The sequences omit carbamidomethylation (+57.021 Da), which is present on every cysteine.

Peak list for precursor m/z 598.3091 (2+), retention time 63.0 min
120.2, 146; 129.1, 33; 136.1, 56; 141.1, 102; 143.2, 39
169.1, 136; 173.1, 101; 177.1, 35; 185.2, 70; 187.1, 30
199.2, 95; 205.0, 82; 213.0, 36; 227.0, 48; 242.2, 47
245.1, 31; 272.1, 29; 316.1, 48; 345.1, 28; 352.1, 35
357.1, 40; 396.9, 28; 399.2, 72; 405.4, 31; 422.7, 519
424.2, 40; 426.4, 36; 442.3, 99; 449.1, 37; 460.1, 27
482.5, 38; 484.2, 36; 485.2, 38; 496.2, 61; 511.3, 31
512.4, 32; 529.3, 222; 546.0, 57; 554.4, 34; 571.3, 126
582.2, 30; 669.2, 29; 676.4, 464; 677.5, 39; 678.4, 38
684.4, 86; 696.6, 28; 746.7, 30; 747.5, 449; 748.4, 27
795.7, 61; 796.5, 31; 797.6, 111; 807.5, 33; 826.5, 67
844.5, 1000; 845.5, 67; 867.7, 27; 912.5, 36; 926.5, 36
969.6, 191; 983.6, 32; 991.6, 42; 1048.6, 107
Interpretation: FGFPAFSGISR(+10.01)
Reliability: 99%
Runners-up: none
Formula: C51[13C]6H80N10[15N]4O14; Monoisotopic mass: 1194.6061 Da; Matched intensity: 59%; Cleavages seen: 9 of 10; Protein match: Biliverdin reductase A (BLVRA, P53004); Position in protein: 162-172; Protein's organism: Homo sapiens; Order not shown by the fragments: G8-I9
Peak assignments: 177.1: a2, 185.2: y1, 187.1: b2-H2O, 205.0: b2, 272.1: y2, 352.1: b3, 422.7: y8²⁺, 424.2: y4-H2O, 442.3: y4, 511.3: y5-H2O, 529.3: y5, 676.4: y6, 677.5: y6 13C, 747.5: y7, 748.4: y7 13C, 826.5: y8-H2O, 844.5: y8, 845.5: y8 13C, 983.6: a10, 991.6: y9, 1048.6: y10

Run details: The origin of the sample is Homo sapiens. Sample conditions: strain: HEK293 Flp-In T-REx; material: whole cell lysate; medium: SILAC DMEM high glucose with 10% dialyzed FBS; time: 72 h after siRNA transfection; silac mix: TRABD siRNA versus non-targeting siRNA. Proteolysis was carried out with trypsin. Precursors were fragmented using HCD; instrument: Orbitrap Ascend. Low-resolution MS/MS; allow 0.5 m/z on fragment masses.